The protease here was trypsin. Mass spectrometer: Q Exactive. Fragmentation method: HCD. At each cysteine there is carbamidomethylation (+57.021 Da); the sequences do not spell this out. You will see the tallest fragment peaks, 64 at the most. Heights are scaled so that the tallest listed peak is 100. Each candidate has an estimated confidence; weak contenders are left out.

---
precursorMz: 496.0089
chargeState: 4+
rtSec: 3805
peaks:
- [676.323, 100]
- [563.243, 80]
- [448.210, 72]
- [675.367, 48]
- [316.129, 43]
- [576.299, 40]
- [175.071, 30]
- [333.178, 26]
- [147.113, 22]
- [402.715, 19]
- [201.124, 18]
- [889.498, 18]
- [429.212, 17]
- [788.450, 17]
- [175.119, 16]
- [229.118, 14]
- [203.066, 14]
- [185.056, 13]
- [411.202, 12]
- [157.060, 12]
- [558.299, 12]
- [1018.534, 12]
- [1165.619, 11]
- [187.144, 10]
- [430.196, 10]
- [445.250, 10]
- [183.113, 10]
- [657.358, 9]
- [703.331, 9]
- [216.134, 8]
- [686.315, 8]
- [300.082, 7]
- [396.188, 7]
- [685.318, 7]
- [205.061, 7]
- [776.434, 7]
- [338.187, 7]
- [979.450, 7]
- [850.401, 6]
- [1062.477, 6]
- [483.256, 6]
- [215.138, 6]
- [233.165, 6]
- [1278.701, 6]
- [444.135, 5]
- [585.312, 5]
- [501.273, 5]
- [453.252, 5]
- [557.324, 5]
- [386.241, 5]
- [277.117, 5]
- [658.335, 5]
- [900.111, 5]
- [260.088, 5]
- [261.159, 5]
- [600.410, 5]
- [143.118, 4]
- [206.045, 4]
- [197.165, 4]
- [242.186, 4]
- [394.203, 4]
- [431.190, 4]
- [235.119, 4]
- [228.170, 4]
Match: IDSDGSKLFETLVKDGEK
Confidence in the match: 99%
Mods: none | Theoretical neutral mass: 1980.0052 Da | Bonds covered: 11 of 17 | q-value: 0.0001 | Precursor neutral mass: 1980.006 Da
Peaks accounted for: y1 at 147.113; y3 at 333.178; y4 at 448.210; y5 at 576.299; y6 at 675.367; y6(2+) at 338.187; y7 at 788.450; y8 at 889.498; y8(2+) at 445.250; y9 at 1018.534; y10 at 1165.619; y11 at 1278.701; b2 at 229.118; b7 at 703.331; y4-H2O at 430.196; y6-H2O at 657.358; y6-NH3 at 658.335; b7-H2O at 685.318; a2 at 201.124; int. DS-CO at 175.071; int. DS-H2O at 185.056; int. TL-CO at 187.144; int. DS at 203.066; int. TL at 215.138; int. SK at 216.134; int. VK at 228.170; int. LF-CO at 233.165; int. KL at 242.186; int. SDG at 260.088; int. LF at 261.159; int. FE at 277.117; int. GSKL at 386.241